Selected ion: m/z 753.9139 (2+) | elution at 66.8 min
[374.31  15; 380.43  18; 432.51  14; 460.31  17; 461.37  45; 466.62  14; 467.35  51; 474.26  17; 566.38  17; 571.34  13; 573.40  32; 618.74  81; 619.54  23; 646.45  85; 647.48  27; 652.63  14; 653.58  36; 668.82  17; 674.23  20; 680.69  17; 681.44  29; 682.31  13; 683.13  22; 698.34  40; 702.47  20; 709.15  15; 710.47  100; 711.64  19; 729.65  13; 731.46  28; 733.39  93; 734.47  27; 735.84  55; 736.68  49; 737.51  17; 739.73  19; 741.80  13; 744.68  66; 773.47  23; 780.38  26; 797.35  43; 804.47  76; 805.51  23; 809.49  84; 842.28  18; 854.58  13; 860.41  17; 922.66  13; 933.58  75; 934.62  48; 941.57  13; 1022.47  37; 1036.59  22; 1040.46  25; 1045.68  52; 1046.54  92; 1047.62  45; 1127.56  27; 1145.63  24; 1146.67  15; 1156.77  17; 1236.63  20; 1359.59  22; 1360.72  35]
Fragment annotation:
| m/z | ion |
|---|---|
| 467.35 | y4 |
| 566.38 | y5 |
| 618.74 | y12++ |
| 653.58 | y6 |
| 683.13 | y13++ |
| 698.34 | b7 |
| 710.47 | y7 |
| 711.64 | y7 isotope |
| 744.68 | p-H2O++ |
| 780.38 | b8-NH3 |
| 797.35 | b8 |
| 809.49 | y8 |
| 854.58 | b9 |
| 922.66 | y9 |
| 941.57 | b10 |
| 1036.59 | y10 |
| 1040.46 | b11 |
| 1127.56 | b12 |
| 1236.63 | y12 |
Leading candidate: AAQAENIVGSVSNLK[+6.0201]
Confidence: 0.99
Runners-up: none
Calculated monoisotopic mass: 1505.8145 Da; Precursor mass error: -0.8 ppm; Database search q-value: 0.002; From protein: SEH-associated protein 4 (SEA4, P38164); Location: 114-128; Residues the ladder does not order: A4-E5, N13-K15

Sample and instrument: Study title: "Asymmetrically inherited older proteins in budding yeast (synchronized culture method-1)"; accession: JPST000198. Species sampled: Saccharomyces cerevisiae. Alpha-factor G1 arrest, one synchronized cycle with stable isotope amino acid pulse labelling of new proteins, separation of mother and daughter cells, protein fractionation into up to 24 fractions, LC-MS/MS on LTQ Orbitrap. Conditions of this sample: material: mother cells; treatment: alpha-factor synchronization; time: one cell cycle after G1 release; fraction: fraction 12. enzyme=trypsin. Instrument: LTQ Orbitrap. Expect fragment mass errors of up to 0.5 m/z.